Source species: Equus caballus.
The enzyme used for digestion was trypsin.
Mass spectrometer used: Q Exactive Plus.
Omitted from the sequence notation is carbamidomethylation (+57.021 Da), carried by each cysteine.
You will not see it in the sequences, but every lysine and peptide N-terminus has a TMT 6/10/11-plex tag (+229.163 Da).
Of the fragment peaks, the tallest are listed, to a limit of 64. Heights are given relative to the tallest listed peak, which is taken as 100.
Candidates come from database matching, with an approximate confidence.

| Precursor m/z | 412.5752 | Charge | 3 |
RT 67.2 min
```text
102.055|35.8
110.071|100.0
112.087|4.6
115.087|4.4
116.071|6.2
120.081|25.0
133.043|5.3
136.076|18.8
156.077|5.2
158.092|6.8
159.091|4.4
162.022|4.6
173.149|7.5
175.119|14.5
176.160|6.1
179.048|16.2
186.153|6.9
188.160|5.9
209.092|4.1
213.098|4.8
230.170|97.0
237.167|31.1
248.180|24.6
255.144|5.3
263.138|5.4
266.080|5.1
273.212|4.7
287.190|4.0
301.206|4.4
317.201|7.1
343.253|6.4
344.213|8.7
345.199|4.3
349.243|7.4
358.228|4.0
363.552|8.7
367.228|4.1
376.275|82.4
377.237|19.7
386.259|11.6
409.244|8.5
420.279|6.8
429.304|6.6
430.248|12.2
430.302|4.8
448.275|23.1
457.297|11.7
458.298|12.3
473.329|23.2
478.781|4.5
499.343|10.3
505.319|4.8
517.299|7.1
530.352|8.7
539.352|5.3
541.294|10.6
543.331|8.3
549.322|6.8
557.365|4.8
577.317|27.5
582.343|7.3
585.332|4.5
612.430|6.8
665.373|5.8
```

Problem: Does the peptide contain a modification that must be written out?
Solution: No modifications to list.

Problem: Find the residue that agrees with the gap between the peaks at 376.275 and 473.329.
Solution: Gap of 97.054 observed, consistent with residue mass 97.053 for proline (P).

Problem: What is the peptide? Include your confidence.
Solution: {"FAEEGPK": "90%"}

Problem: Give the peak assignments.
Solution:
- imm E, 102.055
- imm F, 120.081
- tag ion, 230.170
- y2(2+), 237.167
- a1, 349.243
- y1, 376.275
- b1, 377.237
- a2, 420.279
- b2, 448.275
- y2, 473.329
- y3, 530.352
- a3, 549.322
- b3, 577.317

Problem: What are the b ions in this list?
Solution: b1, b2 and b3.